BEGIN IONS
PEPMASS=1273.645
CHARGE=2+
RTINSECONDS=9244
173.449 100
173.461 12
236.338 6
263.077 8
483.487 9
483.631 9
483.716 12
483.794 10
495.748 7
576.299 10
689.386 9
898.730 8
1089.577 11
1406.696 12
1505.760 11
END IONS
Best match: LNGQTLAEDVVDTTTGEILAEAGTK
Certainty: toss-up
Ions assigned: 576.299 = y_6, 689.386 = y_7, 1089.577 = y_11, 1406.696 = y_14, 1505.760 = y_15

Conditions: Digestion enzyme: trypsin. Tandem mass spectra were obtained on Orbitrap Fusion.